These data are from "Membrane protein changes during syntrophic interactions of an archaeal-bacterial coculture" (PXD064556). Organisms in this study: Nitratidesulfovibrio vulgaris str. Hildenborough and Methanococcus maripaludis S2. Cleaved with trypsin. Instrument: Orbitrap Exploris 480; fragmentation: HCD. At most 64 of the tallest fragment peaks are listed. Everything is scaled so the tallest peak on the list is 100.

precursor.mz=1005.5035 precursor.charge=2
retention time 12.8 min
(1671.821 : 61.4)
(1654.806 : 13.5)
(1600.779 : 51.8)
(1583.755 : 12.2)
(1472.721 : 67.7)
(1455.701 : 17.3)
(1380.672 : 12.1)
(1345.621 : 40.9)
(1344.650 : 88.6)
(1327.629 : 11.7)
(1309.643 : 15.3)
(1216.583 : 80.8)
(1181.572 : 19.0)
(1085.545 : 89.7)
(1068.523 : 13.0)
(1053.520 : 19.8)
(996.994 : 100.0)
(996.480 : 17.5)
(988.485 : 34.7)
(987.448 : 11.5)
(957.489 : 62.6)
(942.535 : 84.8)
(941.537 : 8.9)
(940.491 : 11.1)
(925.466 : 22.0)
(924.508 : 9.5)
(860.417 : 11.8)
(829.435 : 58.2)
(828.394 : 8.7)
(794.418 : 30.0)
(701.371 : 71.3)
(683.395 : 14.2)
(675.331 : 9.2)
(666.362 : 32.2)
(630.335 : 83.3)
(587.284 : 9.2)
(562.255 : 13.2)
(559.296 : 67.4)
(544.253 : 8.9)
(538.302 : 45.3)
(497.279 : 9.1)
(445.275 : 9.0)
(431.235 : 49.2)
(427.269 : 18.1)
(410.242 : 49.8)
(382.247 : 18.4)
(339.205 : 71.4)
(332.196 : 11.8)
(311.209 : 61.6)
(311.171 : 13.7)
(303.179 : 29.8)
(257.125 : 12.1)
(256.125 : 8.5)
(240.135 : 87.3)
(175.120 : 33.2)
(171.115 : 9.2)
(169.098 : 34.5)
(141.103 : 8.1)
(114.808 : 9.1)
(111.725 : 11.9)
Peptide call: PAAVAQQQMQQQAAQQQR
Estimated confidence: almost certain
Modifications: none
Elemental formula: C81H136N30O28S
Monoisotopic mass: 2008.9861 Da
Precursor error: +3.2 ppm
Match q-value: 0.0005
Precursor neutral mass: 2008.992 Da
Cleavage: one end was not made by the enzyme
Assigned peaks:
- a(2), 141.103
- b(2), 169.098
- internal AV, 171.115
- y(1), 175.120
- b(3), 240.135
- internal QQ, 257.125
- y(2), 303.179
- a(4), 311.209
- b(4), 339.205
- a(5), 382.247
- b(5), 410.242
- y(3), 431.235
- b(6), 538.302
- y(4), 559.296
- y(5), 630.335
- b(7), 666.362
- y(6), 701.371
- b(8), 794.418
- y(7), 829.435
- b(9), 925.466
- y(8), 957.489
- prec-NH3++, 996.994
- b(10), 1053.520
- y(9)-NH3, 1068.523
- y(9), 1085.545
- b(11), 1181.572
- y(10), 1216.583
- b(12), 1309.643
- y(11)-NH3, 1327.629
- y(11), 1344.650
- b(13), 1380.672
- y(12)-NH3, 1455.701
- y(12), 1472.721
- y(13)-NH3, 1583.755
- y(13), 1600.779
- y(14), 1671.821